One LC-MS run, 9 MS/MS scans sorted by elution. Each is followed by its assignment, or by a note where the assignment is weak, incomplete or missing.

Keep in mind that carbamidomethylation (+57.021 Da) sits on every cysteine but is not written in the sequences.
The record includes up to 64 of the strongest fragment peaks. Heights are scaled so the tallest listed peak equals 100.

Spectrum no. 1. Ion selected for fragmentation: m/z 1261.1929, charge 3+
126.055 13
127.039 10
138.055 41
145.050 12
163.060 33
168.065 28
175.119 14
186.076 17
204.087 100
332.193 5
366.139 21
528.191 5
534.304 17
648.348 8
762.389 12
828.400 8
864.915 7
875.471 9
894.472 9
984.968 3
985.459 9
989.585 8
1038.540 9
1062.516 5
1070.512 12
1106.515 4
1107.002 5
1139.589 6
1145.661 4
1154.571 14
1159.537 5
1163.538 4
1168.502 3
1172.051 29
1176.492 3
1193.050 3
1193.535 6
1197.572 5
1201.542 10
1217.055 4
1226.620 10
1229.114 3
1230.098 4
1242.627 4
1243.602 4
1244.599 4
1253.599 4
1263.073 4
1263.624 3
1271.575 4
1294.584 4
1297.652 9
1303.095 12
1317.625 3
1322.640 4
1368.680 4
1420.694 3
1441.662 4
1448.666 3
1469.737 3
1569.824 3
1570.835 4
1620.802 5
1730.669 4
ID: M[+15.9949]DPPCTN[+1378.4757]TTAASTYLNNPYVR selected as M+1 [0.90]
Theoretical neutral mass: 3779.5435 Da | Bonds covered: 12 of 20 | Neutral mass: 3780.557 Da (M+1 peak)
Peaks accounted for: 175.119 [y1], 534.304 [y4], 648.348 [y5], 762.389 [y6], 875.471 [y7], 1038.540 [y8], 1139.589 [y9], 1226.620 [y10], 1297.652 [y11], 1368.680 [y12], 1469.737 [y13], 1070.512 [y19(2+)], 138.055 [ox HexNAc fragment], 168.065 [ox HexNAc-2H2O], 186.076 [ox HexNAc-H2O], 204.087 [ox HexNAc], 366.139 [ox HexHexNAc], 528.191 [ox Hex2HexNAc], 1201.542 [Y0(2+)], 1303.095 [Y1(2+)]

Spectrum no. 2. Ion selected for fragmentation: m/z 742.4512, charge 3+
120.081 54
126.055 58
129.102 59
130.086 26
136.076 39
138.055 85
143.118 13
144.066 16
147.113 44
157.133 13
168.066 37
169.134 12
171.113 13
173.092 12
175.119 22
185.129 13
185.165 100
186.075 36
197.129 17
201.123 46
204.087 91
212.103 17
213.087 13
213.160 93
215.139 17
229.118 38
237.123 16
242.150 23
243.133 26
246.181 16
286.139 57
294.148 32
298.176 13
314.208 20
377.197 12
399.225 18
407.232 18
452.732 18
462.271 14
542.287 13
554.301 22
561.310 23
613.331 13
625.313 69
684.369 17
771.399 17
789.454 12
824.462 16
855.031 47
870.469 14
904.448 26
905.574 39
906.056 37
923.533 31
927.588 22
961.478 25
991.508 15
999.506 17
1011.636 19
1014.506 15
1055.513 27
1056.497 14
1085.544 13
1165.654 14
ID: not identified
Neutral mass: 2224.332 Da

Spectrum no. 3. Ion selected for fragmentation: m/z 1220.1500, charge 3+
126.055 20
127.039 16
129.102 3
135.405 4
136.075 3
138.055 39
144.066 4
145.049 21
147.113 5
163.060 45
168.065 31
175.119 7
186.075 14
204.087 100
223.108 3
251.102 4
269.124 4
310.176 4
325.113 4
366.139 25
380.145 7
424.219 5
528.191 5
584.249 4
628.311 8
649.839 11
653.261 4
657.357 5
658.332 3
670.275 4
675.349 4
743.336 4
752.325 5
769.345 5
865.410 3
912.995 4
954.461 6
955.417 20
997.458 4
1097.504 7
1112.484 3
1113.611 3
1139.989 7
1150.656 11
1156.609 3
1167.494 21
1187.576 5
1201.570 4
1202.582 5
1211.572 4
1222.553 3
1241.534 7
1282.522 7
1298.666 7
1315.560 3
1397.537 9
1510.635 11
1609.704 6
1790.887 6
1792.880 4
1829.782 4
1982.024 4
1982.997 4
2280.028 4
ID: N[+1378.4757]ATYGYVLDDPDPDDGFNYK selected as M+1 [0.90]
Theoretical neutral mass: 3656.4459 Da | Bonds covered: 12 of 19 | Neutral mass: 3657.428 Da (M+1 peak)
Peaks accounted for: 147.113 [y1], 310.176 [y2], 424.219 [y3], 628.311 [y5], 743.336 [y6], 955.417 [y8], 1167.494 [y10], 584.249 [y10(2+)], 1282.522 [y11], 1397.537 [y12], 1510.635 [y13], 1609.704 [y14], 1829.782 [y16], 670.275 [b6], 769.345 [b7], 997.458 [b9], 1112.484 [b10], 129.102 [y1-18], 269.124 [b3-18], 653.261 [b6-17], 752.325 [b7-17], 865.410 [b8-17], 138.055 [ox HexNAc fragment], 144.066 [ox HexNAc fragment], 168.065 [ox HexNAc-2H2O], 186.075 [ox HexNAc-H2O], 204.087 [ox HexNAc], 366.139 [ox HexHexNAc], 528.191 [ox Hex2HexNAc], 1139.989 [Y0(2+)], 1241.534 [Y1(2+)], 136.075 [imm Y]

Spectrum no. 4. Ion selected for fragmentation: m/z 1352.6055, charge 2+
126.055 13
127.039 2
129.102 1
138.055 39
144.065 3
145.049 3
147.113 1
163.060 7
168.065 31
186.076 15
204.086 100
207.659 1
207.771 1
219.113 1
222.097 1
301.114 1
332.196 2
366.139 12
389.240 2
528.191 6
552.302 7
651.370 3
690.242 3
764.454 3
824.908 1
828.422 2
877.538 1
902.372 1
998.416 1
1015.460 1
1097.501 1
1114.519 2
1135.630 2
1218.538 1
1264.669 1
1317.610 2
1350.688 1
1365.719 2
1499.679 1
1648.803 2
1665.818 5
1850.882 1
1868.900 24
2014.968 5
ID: DN[+1038.3751]ATEEEILVYLEK [0.90]
Theoretical neutral mass: 2703.1896 Da | Bonds covered: 9 of 13 | Neutral mass: 2703.196 Da
Peaks accounted for: 147.113 [y1], 389.240 [y3], 552.302 [y4], 651.370 [y5], 764.454 [y6], 877.538 [y7], 1135.630 [y9], 1264.669 [y10], 1365.719 [y11], 301.114 [b3], 902.372 [b8], 1015.460 [b9], 1114.519 [b10], 129.102 [y1-18], 1097.501 [b10-17], 138.055 [ox HexNAc fragment], 144.065 [ox HexNAc fragment], 168.065 [ox HexNAc-2H2O], 186.076 [ox HexNAc-H2O], 204.086 [ox HexNAc], 366.139 [ox HexHexNAc], 528.191 [ox Hex2HexNAc], 1665.818 [Y0], 1868.900 [Y1], 2014.968 [Y1+Fuc]

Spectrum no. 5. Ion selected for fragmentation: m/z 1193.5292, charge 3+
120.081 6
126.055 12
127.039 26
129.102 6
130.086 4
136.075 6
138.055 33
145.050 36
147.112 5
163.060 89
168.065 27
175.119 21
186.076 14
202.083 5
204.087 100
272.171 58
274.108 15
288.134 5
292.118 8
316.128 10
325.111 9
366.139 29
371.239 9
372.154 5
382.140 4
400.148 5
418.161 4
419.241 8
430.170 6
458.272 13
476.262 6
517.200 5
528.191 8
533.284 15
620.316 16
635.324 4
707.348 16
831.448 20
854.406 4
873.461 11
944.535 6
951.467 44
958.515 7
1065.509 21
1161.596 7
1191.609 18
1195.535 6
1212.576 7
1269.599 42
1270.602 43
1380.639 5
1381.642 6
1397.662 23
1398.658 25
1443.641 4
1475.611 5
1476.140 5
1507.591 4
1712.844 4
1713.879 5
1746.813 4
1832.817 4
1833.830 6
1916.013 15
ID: no confident match
Neutral mass: 3577.566 Da

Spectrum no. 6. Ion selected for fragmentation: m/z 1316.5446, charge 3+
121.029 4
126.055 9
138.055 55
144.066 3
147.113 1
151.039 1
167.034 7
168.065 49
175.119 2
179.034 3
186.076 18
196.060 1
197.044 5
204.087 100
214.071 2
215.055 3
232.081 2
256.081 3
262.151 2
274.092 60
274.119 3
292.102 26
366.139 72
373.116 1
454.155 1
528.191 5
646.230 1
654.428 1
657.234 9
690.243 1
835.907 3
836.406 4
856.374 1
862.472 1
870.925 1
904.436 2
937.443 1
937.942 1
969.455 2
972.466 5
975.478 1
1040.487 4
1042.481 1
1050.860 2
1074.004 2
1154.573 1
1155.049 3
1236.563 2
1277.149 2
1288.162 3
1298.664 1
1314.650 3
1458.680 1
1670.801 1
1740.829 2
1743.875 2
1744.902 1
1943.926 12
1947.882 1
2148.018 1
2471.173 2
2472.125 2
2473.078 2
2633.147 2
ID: LCPDCPLLAPLN[+2204.7724]DSR selected as M+2 [0.90]
Theoretical neutral mass: 3944.6059 Da | Bonds covered: 7 of 14 | Neutral mass: 3946.612 Da (M+2 peak)
Peaks accounted for: 175.119 [y1], 262.151 [y2], 274.119 [b2], 646.230 [b5], 856.374 [b7], 969.455 [b8], 1040.487 [b9], 138.055 [ox HexNAc fragment], 144.066 [ox HexNAc fragment], 168.065 [ox HexNAc-2H2O], 186.076 [ox HexNAc-H2O], 204.087 [ox HexNAc], 274.092 [ox NeuAc-H2O], 292.102 [ox NeuAc], 366.139 [ox HexHexNAc], 528.191 [ox Hex2HexNAc], 657.234 [ox HexHexNAcNeuAc], 870.925 [Y0(2+)], 972.466 [Y1(2+)], 1074.004 [Y2(2+)], 1740.829 [Y0], 1943.926 [Y1], 2633.147 [Y5], 373.116 [internal-CPD]

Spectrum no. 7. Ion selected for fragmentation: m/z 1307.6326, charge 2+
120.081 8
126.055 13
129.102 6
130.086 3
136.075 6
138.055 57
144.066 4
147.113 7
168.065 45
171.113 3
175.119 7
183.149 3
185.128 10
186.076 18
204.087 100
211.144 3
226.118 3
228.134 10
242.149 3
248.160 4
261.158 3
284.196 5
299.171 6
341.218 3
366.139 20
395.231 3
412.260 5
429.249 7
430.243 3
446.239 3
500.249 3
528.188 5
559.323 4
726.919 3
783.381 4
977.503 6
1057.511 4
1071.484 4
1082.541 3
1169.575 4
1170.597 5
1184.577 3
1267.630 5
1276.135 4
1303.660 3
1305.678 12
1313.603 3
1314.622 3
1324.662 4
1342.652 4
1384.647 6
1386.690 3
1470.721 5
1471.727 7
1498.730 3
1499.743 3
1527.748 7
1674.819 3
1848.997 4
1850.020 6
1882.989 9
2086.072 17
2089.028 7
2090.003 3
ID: IAVQFGPGFSWIAN[+730.2644]FTK selected as M+1 [0.90]
Theoretical neutral mass: 2612.2421 Da | Bonds covered: 10 of 16 | Neutral mass: 2613.251 Da (M+1 peak)
Peaks accounted for: 147.113 [y1], 248.160 [y2], 395.231 [y3], 1170.597 [y10], 1267.630 [y11], 1324.662 [y12], 1471.727 [y13], 185.128 [b2], 284.196 [b3], 412.260 [b4], 559.323 [b5], 1303.660 [b12], 129.102 [y1-18], 130.086 [y1-17], 138.055 [ox HexNAc fragment], 144.066 [ox HexNAc fragment], 168.065 [ox HexNAc-2H2O], 186.076 [ox HexNAc-H2O], 204.087 [ox HexNAc], 366.139 [ox HexHexNAc], 528.188 [ox Hex2HexNAc], 1882.989 [Y0], 2086.072 [Y1], 171.113 [internal-AV], 228.134 [internal-VQ], 299.171 [internal-AVQ], 446.239 [internal-AVQF], 120.081 [imm F]

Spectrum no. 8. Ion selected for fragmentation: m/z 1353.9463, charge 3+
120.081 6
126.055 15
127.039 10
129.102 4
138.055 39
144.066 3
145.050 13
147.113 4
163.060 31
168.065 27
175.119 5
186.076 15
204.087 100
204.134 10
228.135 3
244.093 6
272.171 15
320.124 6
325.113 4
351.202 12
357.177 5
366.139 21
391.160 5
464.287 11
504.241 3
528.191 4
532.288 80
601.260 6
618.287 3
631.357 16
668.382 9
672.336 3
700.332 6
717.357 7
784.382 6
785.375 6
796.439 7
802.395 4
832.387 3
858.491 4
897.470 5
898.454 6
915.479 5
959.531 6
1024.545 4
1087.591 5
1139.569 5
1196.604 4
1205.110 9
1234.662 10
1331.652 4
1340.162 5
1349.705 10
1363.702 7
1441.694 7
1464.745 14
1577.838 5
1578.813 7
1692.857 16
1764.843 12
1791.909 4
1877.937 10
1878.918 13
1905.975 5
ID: GTEVN[+1378.4757]TTVIGENDPIDEVQGFLFGK selected as M+2 [0.90]
Theoretical neutral mass: 4056.7832 Da | Bonds covered: 13 of 24 | Neutral mass: 4058.817 Da (M+2 peak)
Peaks accounted for: 147.113 [y1], 204.134 [y2], 351.202 [y3], 464.287 [y4], 668.382 [y6], 796.439 [y7], 1024.545 [y9], 1139.569 [y10], 1349.705 [y12], 1464.745 [y13], 1764.843 [y16], 1877.937 [y17], 1196.604 [y22(2+)], 802.395 [b8], 915.479 [b9], 129.102 [y1-18], 784.382 [b8-18], 785.375 [b8-17], 897.470 [b9-18], 898.454 [b9-17], 138.055 [ox HexNAc fragment], 144.066 [ox HexNAc fragment], 168.065 [ox HexNAc-2H2O], 186.076 [ox HexNAc-H2O], 204.087 [ox HexNAc], 366.139 [ox HexHexNAc], 528.191 [ox Hex2HexNAc], 1340.162 [Y0(2+)], 1441.694 [Y1(2+)], 228.135 [internal-VQ], 244.093 [internal-EN], 357.177 [internal-EVQ], 120.081 [imm F]

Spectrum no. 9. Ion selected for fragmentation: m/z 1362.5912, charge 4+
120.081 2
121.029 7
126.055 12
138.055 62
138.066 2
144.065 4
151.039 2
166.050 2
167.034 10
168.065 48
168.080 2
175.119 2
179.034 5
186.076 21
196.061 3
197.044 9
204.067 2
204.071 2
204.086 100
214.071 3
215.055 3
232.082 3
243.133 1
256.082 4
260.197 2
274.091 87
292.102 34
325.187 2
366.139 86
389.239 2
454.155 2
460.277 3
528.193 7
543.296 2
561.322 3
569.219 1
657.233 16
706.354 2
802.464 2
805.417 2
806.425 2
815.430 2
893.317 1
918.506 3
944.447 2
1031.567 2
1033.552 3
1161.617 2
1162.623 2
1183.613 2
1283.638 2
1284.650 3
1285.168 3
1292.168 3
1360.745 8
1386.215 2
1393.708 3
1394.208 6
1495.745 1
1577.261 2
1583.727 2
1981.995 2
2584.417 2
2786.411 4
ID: FAPNIYVLDYLNETQQLTAELK plus an N-glycan near 2864 Da; its composition is open [0.90]
Neutral mass: 5446.336 Da
Peaks accounted for: 260.197 [y2], 389.239 [y3], 460.277 [y4], 561.322 [y5], 802.464 [y7], 1031.567 [y9], 543.296 [b5], 706.354 [b6], 805.417 [b7], 918.506 [b8], 1033.552 [b9], 138.055 [ox HexNAc fragment], 144.065 [ox HexNAc fragment], 168.065 [ox HexNAc-2H2O], 186.076 [ox HexNAc-H2O], 204.086 [ox HexNAc], 366.139 [ox HexHexNAc], 528.193 [ox Hex2HexNAc], 1292.168 [Y0(2+)], 1393.708 [Y1(2+)], 2786.411 [Y1], 243.133 [internal-EL], 325.187 [internal-PNI], 120.081 [imm F], 806.425 [b7+i], 1394.208 [Y1(2+)+i]

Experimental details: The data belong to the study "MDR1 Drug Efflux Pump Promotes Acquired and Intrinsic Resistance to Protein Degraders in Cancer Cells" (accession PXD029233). This sample is of Homo sapiens origin. Recorded for this sample: strain: SUM159; material: cancer cells; resistance: MZ1-resistant; extract: total proteome. The sample was digested using trypsin. MS/MS fragmentation: HCD.